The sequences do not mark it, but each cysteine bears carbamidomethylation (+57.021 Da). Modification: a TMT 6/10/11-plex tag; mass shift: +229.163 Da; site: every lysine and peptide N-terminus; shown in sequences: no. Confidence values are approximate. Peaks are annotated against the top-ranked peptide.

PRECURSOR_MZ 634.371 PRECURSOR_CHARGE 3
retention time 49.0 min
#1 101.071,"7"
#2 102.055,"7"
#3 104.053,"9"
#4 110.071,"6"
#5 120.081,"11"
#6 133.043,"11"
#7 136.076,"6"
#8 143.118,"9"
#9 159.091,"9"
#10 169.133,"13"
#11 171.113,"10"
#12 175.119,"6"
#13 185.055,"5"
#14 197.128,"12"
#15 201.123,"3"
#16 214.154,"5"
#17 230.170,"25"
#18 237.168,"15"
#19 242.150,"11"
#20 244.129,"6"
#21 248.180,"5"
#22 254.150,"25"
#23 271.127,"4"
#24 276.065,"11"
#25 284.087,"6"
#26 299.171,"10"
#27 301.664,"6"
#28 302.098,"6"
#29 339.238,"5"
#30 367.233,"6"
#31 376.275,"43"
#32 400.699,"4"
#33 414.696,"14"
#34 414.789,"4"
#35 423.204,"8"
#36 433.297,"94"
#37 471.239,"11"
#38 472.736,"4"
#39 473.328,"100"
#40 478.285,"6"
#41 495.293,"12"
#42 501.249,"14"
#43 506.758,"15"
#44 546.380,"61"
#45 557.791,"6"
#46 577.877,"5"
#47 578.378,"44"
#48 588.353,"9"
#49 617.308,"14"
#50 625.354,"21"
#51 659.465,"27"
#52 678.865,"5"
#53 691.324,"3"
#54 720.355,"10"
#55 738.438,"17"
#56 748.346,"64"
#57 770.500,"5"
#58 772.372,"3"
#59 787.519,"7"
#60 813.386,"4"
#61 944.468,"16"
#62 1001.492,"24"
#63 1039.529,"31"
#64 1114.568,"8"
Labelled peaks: 376.275 -> y1, 433.297 -> y2, 546.380 -> y3, 659.465 -> y4, 787.519 -> y5, 617.308 -> b5, 748.346 -> b6, 944.468 -> b8, 1001.492 -> b9, 1114.568 -> b10, 770.500 -> y5-NH3, 720.355 -> a6, 254.150 -> internal-PVG, 299.171 -> internal-GLQ, 367.233 -> internal-PVGL, 495.293 -> internal-PVGLQ, 101.071 -> imm(Q), 102.055 -> imm(E), 104.053 -> imm(M), 230.170 -> cleaved tag
Call: GGESGMPVGLQLIGK
Posterior probability: 99%
Alternatives: none
Modifications: only the fixed ones | Elemental formula: C78[13C]8H147N19[15N]2O24S | Calculated monoisotopic mass: 1900.0858 Da | Backbone bonds with an ion: 9 of 14 | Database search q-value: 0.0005 | Protein match: Glutamyl-tRNA(Gln) amidotransferase subunit A (gatA, A0ABX6NMF5) | Location: 447-461 | Neutral mass: 1900.091 Da | Residues whose order the peaks leave open: G1-G5, P7-V8
Likely also present: FTFIEGDICDPK/3 at m/z 634.00, with 473.328 -> y2, 478.285 -> b2, 588.353 -> y3, 625.354 -> b3, 738.438 -> b4, 1039.529 -> b7

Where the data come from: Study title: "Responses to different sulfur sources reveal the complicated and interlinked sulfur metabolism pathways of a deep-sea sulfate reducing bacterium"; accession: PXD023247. Sample organism: Oceanidesulfovibrio marinus. Sample conditions: run type: fraction series; strain: CS1; material: cells. Digestion enzyme: trypsin. MS instrument: Q Exactive Plus | fragmentation: HCD.